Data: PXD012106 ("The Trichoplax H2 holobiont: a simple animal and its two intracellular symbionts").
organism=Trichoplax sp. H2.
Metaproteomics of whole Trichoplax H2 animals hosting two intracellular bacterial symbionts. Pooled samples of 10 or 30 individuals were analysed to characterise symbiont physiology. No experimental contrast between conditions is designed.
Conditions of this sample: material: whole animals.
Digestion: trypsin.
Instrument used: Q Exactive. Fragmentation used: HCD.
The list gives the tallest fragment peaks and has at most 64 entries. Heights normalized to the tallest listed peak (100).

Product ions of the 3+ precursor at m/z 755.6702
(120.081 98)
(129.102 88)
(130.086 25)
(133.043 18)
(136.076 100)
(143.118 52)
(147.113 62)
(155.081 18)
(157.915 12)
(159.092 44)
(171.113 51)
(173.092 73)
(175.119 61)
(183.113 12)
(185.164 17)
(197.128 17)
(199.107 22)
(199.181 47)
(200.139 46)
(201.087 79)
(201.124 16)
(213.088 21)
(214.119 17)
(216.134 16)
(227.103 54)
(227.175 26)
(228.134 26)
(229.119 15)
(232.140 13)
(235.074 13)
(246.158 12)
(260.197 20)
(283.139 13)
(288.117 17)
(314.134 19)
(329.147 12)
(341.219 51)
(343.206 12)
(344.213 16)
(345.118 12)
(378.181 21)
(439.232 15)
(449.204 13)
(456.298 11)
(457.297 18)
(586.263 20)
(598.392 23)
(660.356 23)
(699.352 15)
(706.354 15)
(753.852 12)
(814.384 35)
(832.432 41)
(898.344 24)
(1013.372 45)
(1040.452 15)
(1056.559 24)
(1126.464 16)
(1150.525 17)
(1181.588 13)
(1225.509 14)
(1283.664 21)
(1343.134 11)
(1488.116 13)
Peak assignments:
175.119  y1
439.232  y3
898.344  y7
1013.372  y8
1126.464  y9
1225.509  y10
345.118  b3
586.263  b6
699.352  b7
814.384  b8
1040.452  b10
133.043  a1
136.076  immonium Y
Hits:
* C[Carbamidomethyl]PSGAIIDPEVIDNDDDTYR	0.99
Formula: C94H145N25O38S | Calculated monoisotopic mass: 2263.9903 Da | Matched intensity: 21% | Protein match: Calponin-homology (CH) domain-containing protein (TRIADDRAFT_62084, B3SCS9) | Stretches of unproven order: C1-S3, G4-I6, P9-E10, N14-D17, T18-Y19